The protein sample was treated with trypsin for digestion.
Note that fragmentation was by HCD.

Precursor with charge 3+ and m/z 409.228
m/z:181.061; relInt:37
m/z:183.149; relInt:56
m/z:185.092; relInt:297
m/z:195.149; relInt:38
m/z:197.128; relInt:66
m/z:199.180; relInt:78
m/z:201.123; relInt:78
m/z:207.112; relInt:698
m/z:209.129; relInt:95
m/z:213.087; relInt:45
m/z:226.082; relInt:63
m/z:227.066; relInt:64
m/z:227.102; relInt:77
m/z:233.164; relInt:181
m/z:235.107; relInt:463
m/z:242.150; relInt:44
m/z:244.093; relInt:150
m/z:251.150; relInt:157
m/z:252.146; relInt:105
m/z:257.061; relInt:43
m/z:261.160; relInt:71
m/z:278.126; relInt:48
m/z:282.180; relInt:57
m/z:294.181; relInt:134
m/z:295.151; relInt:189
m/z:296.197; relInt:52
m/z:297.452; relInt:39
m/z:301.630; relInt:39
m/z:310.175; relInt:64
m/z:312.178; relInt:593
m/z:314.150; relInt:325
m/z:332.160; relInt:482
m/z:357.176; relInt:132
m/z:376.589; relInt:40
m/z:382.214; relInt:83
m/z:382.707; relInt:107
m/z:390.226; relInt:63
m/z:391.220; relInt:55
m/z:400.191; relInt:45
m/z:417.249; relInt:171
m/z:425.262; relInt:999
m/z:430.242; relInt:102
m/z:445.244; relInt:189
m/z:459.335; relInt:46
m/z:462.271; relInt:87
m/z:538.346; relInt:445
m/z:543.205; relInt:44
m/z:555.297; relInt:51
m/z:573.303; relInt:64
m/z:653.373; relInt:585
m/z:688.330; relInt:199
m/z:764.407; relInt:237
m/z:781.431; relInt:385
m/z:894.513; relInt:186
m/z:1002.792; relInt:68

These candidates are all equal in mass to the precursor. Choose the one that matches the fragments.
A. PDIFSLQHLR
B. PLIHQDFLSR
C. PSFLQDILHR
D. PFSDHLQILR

Choose C, PSFLQDILHR.

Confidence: secure
Annotated peaks: 425.262 (y(3)), 207.112 (int(SF-CO)), 312.178 (y(2)), 653.373 (y(5)), 332.160 (b(3)), 235.107 (int(SF)), 538.346 (y(4)), 781.431 (y(6)), 314.150 (b(3)-H2O), 185.092 (b(2)), 764.407 (y(6)-NH3), 688.330 (b(6)), 445.244 (b(4)), 295.151 (y(2)-NH3), 894.513 (y(7)), 233.164 (int(FL-CO)), 417.249 (a(4)), 251.150 (int(LH)), 244.093 (int(QD)), 357.176 (int(LQD)), 382.707 (y(6)-NH3++), 382.214 (y(6)-H2O++), 261.160 (int(FL)), 573.303 (b(5)), 391.220 (y(6)++), 555.297 (b(5)-H2O), 242.150 (int(LQ))